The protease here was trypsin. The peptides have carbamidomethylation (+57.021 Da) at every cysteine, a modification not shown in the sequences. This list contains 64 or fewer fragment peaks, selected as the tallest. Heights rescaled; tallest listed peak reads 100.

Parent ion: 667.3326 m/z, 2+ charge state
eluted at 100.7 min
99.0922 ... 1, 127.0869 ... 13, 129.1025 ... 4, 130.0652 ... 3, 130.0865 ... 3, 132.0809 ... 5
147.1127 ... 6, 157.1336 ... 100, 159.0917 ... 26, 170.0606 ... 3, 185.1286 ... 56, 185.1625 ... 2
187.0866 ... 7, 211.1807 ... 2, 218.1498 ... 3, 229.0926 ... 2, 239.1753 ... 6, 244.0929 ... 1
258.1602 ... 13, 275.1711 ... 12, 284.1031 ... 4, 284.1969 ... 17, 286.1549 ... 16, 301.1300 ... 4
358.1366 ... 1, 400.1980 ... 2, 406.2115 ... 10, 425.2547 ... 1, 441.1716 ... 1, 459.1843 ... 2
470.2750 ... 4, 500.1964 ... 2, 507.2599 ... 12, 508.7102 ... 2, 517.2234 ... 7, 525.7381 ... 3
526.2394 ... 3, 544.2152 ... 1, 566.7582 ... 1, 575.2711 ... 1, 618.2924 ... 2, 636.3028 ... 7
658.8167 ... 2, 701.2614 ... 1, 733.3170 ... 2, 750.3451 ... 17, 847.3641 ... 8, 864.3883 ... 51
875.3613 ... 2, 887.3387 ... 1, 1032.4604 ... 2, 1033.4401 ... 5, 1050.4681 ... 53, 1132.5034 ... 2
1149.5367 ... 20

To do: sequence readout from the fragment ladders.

Precursor m/z 667.3326, charge 2+, neutral mass 1332.651 Da.

Starting from water plus a proton (19.018), the y series reads from the C-terminus:
y1 147.1127: +128.0949 = K
y2 218.1498: +71.0371 = A
y3 275.1711: +57.0213 = G
y4 406.2115: +131.0404 = M
y5 507.2599: +101.0484 = T
y6 636.3028: +129.0429 = E
y7 750.3451: +114.0423 = N
y8 864.3883: +114.0432 = N
y9 1050.4681: +186.0798 = W
y10 1149.5367: +99.0686 = V
The whole peptide (MH+) lies 184.12 above the last y ion, matching a mass that would fit A + L/I

Reading from the N-terminal end, the b series starts at a proton (1.007):
b2 185.1286: +184.1213 = a mass that would fit A + L/I
b3 284.1969: +99.0683 = V
b4 470.2750: +186.0781 = W

These steps get as far as [184.1213]VWNNETMGAK, leaving the gaps open.

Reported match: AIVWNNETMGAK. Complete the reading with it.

- AI: calculated 184.121, observed 184.1213
Whole peptide: calculated 1332.650 Da, measured 1332.651.

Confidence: confident
Explained peaks: 157.1336 -> a2; 185.1286 -> b2; 1050.4681 -> y9; 864.3883 -> y8; 159.0917 -> immonium W; 1149.5367 -> y10; 750.3451 -> y7; 284.1969 -> b3; 286.1549 -> internal VW; 258.1602 -> internal VW-28; 507.2599 -> y5; 275.1711 -> y3; 406.2115 -> y4; 847.3641 -> y8-17; 636.3028 -> y6; 517.2234 -> y9-17^2; 147.1127 -> y1; 1033.4401 -> y9-17; 470.2750 -> b4; 301.1300 -> internal WN; 129.1025 -> y1-18; 130.0865 -> y1-17; 218.1498 -> y2; 526.2394 -> y9^2 isotope; 525.7381 -> y9^2; 459.1843 -> internal NNET; 1132.5034 -> y10-17; 1032.4604 -> y9-18; 400.1980 -> internal VWN; 733.3170 -> y7-17; 618.2924 -> y6-18; 658.8167 -> p-17^2; 229.0926 -> internal NN; 544.2152 -> internal WNNE; 358.1366 -> internal NNE; 244.0929 -> internal NE; 575.2711 -> y10^2; 566.7582 -> y10-17^2